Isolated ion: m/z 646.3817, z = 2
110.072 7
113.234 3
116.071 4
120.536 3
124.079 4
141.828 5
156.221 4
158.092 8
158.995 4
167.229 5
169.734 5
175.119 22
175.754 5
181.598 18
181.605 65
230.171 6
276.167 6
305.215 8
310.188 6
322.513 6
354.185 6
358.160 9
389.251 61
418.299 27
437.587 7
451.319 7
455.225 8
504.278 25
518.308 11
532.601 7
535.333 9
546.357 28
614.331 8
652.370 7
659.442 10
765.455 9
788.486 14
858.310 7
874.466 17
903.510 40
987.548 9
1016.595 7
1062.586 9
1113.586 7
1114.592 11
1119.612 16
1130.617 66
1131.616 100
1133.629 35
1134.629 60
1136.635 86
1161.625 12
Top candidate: [TMTpro]-LQIEDLTR
Assignment confidence: 99%
Could also be: none
Modified residues: a TMTpro tag on the N-terminus
Formula: C50[13C]7H99N13[15N]2O18
Calculated mass: 1290.7468 Da
Error: +1.6 ppm
Intensity explained: 30%
Bonds covered: 7 of 7
From protein: Splicing factor 1 (Sf1, Q64213)
Protein positions: 56-63
Taxon: Mus musculus
Residues the ladder does not order: none
Fragment annotation:
- 158.092: y_1-NH3
- 175.119: y_1
- 276.167: y_2
- 305.215: cleaved tag
- 358.160: internal IED
- 389.251: y_3
- 418.299: b_1
- 504.278: y_4
- 546.357: b_2
- 659.442: b_3
- 788.486: b_4
- 874.466: y_7
- 903.510: b_5
- 1016.595: b_6

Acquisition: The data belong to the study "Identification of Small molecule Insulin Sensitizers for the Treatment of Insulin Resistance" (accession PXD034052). Sample organism: Mus musculus. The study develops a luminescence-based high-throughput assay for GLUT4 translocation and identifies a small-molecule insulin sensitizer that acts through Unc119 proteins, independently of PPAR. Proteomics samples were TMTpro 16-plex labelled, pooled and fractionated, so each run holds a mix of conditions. Proteins were proteolysed with trypsin. How were the spectra acquired? On Orbitrap Eclipse, using HCD.